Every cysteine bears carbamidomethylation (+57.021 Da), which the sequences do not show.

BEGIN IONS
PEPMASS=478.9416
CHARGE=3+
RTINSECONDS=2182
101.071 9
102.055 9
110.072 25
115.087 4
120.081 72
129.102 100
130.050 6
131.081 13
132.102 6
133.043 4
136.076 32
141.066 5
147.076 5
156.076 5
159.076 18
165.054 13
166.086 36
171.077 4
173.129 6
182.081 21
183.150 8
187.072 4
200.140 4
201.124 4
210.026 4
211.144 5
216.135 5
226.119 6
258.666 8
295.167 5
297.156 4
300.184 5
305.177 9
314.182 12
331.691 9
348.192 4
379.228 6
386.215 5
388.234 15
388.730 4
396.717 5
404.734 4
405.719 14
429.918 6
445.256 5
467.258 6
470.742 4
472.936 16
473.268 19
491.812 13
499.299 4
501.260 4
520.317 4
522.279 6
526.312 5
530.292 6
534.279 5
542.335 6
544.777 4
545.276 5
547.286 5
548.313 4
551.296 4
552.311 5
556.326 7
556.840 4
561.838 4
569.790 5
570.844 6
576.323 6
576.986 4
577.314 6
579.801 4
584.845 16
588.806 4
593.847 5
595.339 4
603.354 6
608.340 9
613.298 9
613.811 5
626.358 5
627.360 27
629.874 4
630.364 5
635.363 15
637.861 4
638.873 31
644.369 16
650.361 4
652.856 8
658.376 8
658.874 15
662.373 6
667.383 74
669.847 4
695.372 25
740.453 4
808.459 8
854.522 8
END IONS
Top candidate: TGARIQISKKGEF
Confidence: confident
Formula: C63H107N19O19; Mass error: +2.7 ppm; Matched intensity: 48%; Backbone bonds with an ion: 11 of 12; Precursor neutral mass: 1433.803 Da
Peak identities: immonium Q = 101.071, immonium E = 102.055, immonium F = 120.081, a2 = 131.081, b2-H2O = 141.066, b2 = 159.076, y1 = 166.086, int. IS-CO = 173.129, int. GE = 187.072, int. IS = 201.124, int. SK = 216.135, b6-H2O^2 = 305.177, b6^2 = 314.182, y6^2 = 348.192, b4 = 386.215, y7^2 = 404.734, y12^3 = 445.256, precursor-H2O^3 = 472.936, precursor-NH3^3 = 473.268, b5 = 499.299, b10^2 = 542.335, b11-H2O^2 = 561.838, b11^2 = 570.844, y10^2 = 603.354, y5 = 608.340, b12-H2O^2 = 626.358, b6 = 627.360, y11-NH3^2 = 630.364, b12^2 = 635.363, y11^2 = 638.873, y12-H2O^2 = 658.376, y12-NH3^2 = 658.874, y12^2 = 667.383, y6 = 695.372, y7 = 808.459

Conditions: Origin (species): Homo sapiens. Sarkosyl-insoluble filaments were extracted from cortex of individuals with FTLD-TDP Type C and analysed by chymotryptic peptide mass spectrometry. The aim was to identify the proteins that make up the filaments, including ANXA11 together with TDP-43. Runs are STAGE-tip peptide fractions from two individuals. Recorded for this sample: material: prefrontal cortex, sarkosyl-insoluble filament extract; clinical group: FTLD-TDP type C; extract: sarkosyl-insoluble, chymotrypsin digest; fraction: 4. Protease used: chymotrypsin. The instrument in this experiment was Q Exactive Plus; ions were fragmented by HCD.